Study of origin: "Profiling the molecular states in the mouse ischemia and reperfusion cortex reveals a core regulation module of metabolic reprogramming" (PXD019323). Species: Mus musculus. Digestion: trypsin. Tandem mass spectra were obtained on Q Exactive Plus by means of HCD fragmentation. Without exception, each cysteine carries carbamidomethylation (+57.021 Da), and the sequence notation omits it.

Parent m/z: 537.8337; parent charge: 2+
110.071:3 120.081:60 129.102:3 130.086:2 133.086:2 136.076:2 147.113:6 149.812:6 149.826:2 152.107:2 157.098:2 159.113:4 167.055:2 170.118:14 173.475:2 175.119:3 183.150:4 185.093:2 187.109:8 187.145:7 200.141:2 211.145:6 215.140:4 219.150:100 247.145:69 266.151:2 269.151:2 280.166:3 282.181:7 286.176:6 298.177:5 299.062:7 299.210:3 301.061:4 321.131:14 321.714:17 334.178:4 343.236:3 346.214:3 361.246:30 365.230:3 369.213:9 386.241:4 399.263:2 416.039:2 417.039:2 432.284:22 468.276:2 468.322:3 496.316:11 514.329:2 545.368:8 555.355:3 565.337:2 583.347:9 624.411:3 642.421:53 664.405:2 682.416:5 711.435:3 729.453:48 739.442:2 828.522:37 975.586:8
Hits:
- VFVSPLAK(+86.04)K (prob. 90%)
Modifications: hydroxyisobutyrylation on K8; Calculated monoisotopic mass: 1073.6485 Da; Precursor mass error: +4.1 ppm; Explained intensity: 81%; Bonds covered: 8 of 8; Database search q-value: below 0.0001; Species: Mus musculus; Measured neutral mass: 1073.653 Da; Stretches of unproven order: none
Fragment annotation: immonium F 120.081, y1-18 129.102, y1-17 130.086, y1 147.113, int(SP-28) 157.098, int(VS-28) 159.113, int(PL-28) 183.150, int(SP) 185.093, int(VS) 187.109, int(PL) 211.145, a2 219.150, b2 247.145, int(SPL-18) 280.166, int(PLA) 282.181, int(AK(+86.04)) 286.176, int(SPL) 298.177, y5(2+) 321.714, int(FVS) 334.178, y2-18 343.236, b3 346.214, y2 361.246, y6(2+) 365.230, int(SPLA) 369.213, int(LAK(+86.04)) 399.263, y3 432.284, int(PLAK(+86.04)) 496.316, y4 545.368, y5 642.421, y6 729.453, y7 828.522, y8 975.586